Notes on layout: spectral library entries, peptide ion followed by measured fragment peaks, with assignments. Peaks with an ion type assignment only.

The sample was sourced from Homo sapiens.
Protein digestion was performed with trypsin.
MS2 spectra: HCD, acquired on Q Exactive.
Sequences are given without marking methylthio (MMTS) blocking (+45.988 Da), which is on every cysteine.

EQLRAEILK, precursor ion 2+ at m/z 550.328
84.0450   6 immonium E-18
84.0813   19 immonium K-17
86.0969   100 immonium L/I
101.0712   3 immonium Q
102.0553   9 a_1
129.1022   30 y_1-18
130.0862   26 y_1-17
147.1126   51 y_1
242.1500   3 internal QL
242.1852   3 y_2-18
260.1965   16 y_2
364.1902   5 b_6^2
373.2802   6 y_3
420.7330   3 b_7^2
541.8167   4 prec-17^2
598.3311   6 b_5
727.3712   41 b_6
812.4599   4 a_7
840.4556   39 b_7
925.5441   10 a_8
953.5400   19 b_8
How sure: probable

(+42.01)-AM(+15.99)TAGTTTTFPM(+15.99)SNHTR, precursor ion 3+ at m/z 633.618
175.1198   15 y_1
197.0918   11 b_2-64
231.0800   16 internal M(+15.99)T-18
249.0902   9 internal M(+15.99)T
261.0903   58 b_2
276.1670   8 y_2
344.1273   57 b_3-18
362.1375   16 b_3
397.6982   11 y_7-64^2
415.1638   32 b_4-18
429.6975   50 y_7^2
503.2307   12 y_8^2
614.3018   12 y_5
733.8376   16 y_13^2
794.3897   53 y_7-64
858.3880   100 y_7
941.4563   11 y_8-64
1005.4580   24 y_8
1106.5050   20 y_9
1207.5503   9 y_10
How sure: confident